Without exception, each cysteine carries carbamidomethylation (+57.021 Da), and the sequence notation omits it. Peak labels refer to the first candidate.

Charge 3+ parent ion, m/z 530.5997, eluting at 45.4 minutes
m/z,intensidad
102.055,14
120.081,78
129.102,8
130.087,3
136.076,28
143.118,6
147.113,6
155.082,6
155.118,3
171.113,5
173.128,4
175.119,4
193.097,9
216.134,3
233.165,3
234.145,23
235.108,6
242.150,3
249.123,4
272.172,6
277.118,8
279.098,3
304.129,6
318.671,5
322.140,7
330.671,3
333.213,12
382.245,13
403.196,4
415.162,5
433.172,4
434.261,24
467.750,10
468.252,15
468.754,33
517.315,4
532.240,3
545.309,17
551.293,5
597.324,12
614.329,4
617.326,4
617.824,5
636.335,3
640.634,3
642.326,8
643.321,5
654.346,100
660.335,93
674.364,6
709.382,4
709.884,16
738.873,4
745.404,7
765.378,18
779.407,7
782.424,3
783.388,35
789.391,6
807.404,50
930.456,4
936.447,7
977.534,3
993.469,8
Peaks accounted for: 147.113 y1+ +K, 234.145 y2+ +S, 333.213 y3+ +V, 434.261 y4+ +T, 597.324 y5+ +Y, 654.346 y6+ +G, 783.388 y7+ +E, 930.456 y8+ +F, 155.118 b1+ +[+26.0157]-K, 382.245 b4+ +GGL, 545.309 b5+ +Y, 660.335 b6+ +D, 330.671 b6++, 807.404 b7+ +F, 936.447 b8+ +E, 993.469 b9+ +G, 129.102 y1-H2O+, 130.087 y1-NH3+, 216.134 y2-H2O+, 636.335 y6-H2O+, 318.671 y6-H2O++, 765.378 y7-H2O+, 642.326 b6-H2O+, 789.391 b7-H2O+, 517.315 a5+, 779.407 a7+, 143.118 int(GL-CO), 171.113 int(GL), 249.123 int(FE-CO), 277.118 int(FE), 279.098 int(YD), 304.129 int(GYT-H2O), 322.140 int(GYT), 102.055 imm. E, 120.081 imm. F, 136.076 imm. Y
Plausible peptides:
  [+26.0157]-KGGLYDFEGYTVSK: 0.80
Measured neutral mass: 1588.777 Da

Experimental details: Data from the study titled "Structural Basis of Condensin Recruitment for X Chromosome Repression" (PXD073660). This one is from Caenorhabditis elegans. Recorded for this sample: treatment: BS3 cross-linking; dose: 0.5 mM BS3; extract: in-gel trypsin digest of cross-linked bands. Protease used: trypsin. Acquisition instrument: Orbitrap Ascend.